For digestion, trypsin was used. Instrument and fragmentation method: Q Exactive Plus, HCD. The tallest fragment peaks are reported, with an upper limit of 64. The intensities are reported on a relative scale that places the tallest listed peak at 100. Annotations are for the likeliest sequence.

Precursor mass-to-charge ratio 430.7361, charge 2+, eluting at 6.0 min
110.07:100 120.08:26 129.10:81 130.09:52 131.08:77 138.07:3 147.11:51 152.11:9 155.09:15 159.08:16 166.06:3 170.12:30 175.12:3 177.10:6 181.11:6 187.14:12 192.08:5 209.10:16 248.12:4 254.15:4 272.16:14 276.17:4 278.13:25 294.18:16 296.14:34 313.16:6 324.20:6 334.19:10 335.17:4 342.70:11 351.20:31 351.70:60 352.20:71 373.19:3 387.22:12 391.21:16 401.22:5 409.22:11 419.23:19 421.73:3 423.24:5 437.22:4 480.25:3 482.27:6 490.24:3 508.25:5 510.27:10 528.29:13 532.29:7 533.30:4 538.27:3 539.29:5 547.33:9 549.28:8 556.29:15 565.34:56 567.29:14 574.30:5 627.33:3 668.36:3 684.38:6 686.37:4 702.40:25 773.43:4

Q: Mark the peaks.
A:
| m/z | ion |
|---|---|
| 110.07 | immonium H |
| 120.08 | immonium F |
| 129.10 | y1-H2O |
| 130.09 | y1-NH3 |
| 131.08 | a2 |
| 147.11 | y1 |
| 159.08 | b2 |
| 181.11 | int. AH-CO |
| 209.10 | int. AH |
| 272.16 | int. K[hydroxyisobutyryl]G |
| 276.17 | y2-H2O |
| 278.13 | b3-H2O |
| 294.18 | y2 |
| 296.14 | b3 |
| 324.20 | int. HK[hydroxyisobutyryl]-CO |
| 351.20 | y3 |
| 351.70 | y5^2 |
| 352.20 | int. HK[hydroxyisobutyryl] |
| 387.22 | y6^2 |
| 409.22 | int. HK[hydroxyisobutyryl]G |
| 419.23 | int. K[hydroxyisobutyryl]GF |
| 421.73 | precursor-H2O^2 |
| 423.24 | int. AHK[hydroxyisobutyryl] |
| 482.27 | a4 |
| 510.27 | b4 |
| 539.29 | a5 |
| 547.33 | y4-H2O |
| 549.28 | b5-H2O |
| 556.29 | int. HK[hydroxyisobutyryl]GF |
| 565.34 | y4 |
| 567.29 | b5 |
| 702.40 | y5 |
| 773.43 | y6 |

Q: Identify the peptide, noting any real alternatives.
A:
1) SAHK[hydroxyisobutyryl]GFK - 90%

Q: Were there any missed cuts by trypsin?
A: None were missed.

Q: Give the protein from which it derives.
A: Isoform 4 of Myelin basic protein (Mbp, P04370-4), residues 160 to 166; the same sequence is also encoded elsewhere (other genes: 1).

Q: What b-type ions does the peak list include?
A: b2, b3, b4 and b5.

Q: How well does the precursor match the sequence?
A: We calculate m/z 430.7349, so the error is +2.8 ppm.